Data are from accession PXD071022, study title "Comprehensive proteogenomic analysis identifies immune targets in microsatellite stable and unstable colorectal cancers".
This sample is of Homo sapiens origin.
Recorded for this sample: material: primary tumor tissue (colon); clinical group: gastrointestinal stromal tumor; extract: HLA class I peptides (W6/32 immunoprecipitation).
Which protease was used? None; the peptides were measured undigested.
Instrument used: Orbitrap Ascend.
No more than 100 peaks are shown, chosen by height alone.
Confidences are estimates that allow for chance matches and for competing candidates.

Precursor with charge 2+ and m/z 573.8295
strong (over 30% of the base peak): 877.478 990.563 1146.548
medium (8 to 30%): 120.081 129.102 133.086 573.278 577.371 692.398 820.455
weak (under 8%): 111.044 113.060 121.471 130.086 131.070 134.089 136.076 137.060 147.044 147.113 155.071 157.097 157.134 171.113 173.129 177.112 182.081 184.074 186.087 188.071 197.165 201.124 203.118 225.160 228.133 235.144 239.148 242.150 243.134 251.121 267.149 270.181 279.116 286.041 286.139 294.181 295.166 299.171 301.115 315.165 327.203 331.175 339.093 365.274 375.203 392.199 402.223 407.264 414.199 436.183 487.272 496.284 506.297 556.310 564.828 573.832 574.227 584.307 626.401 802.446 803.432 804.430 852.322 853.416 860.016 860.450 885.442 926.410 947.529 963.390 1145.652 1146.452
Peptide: GVIGQDGLLFK (0.99)
Modifications: none | Formula: C53H87N13O15 | Theoretical neutral mass: 1145.6445 Da | Share of listed intensity explained: 59% | Bonds covered: 8 of 10 | Protein match: Exosome complex component RRP40 (EXOSC3, Q9NQT5) | Position in protein: 191-201 | Organism: Homo sapiens
Marked peaks: y8 at 877.478, y9 at 990.563, a2 at 129.102, y6 at 692.398, y7 at 820.455, y5 at 577.371, imm F at 120.081, y2 at 294.181, y3 at 407.264, y7-NH3 at 803.432, y7-H2O at 802.446, y8-NH3 at 860.450, y1 at 147.113, b4 at 327.203, y9-NH3++ at 487.272, internal-IGQ at 299.171, internal-IG at 171.113, b3 at 270.181, p-H2O++ at 564.828, internal-IGQD at 414.199, b2 at 157.097, y1-NH3 at 130.086, internal-DGL at 286.139, internal-GQD at 301.115, internal-GQ at 186.087, y7-NH3++ at 402.223, p++ at 573.832, y7-NH3 isotope at 804.430